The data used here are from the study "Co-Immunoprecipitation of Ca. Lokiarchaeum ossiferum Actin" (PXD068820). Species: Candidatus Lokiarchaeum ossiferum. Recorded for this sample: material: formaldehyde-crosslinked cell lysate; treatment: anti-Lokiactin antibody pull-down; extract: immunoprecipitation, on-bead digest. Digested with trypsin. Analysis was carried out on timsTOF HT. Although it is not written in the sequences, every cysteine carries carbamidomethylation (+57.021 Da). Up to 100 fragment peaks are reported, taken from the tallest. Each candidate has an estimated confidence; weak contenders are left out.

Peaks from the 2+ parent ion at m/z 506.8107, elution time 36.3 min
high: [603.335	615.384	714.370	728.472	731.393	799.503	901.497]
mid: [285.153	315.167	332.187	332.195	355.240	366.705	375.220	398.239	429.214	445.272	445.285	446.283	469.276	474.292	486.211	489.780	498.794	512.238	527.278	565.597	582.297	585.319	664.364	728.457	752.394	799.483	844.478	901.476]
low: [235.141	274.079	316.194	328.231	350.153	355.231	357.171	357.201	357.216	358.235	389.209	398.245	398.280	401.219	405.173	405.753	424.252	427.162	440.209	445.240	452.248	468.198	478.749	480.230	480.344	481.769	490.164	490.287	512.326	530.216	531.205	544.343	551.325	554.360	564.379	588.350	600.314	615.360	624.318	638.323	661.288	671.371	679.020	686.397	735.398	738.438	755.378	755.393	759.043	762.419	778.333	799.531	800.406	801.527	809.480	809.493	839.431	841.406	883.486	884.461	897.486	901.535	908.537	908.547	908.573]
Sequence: NVAIAVIGQK [secure]
Mods: none
Theoretical neutral mass: 1011.6077 Da
Precursor mass error: -0.8 ppm
Matched intensity: 31%
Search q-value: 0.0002
Protein match: M18 family aminopeptidase 1 (NEF87_002467, A0ABY6HTI5)
Protein positions: 101-110
Organism: Candidatus Lokiarchaeum
Precursor neutral mass: 1011.607 Da
Stretches of unproven order: N1-V2, Q9-K10
Ions assigned: 285.153 b3 | 315.167 y3-NH3 | 332.195 y3 | 355.231 VAIA internal | 398.239 b4 | 445.272 y4 | 452.248 b5-NH3 | 469.276 b5 | 544.343 y5 | 551.325 b6-NH3 | 615.384 y6 | 728.472 y7 | 738.438 b8 | 799.503 y8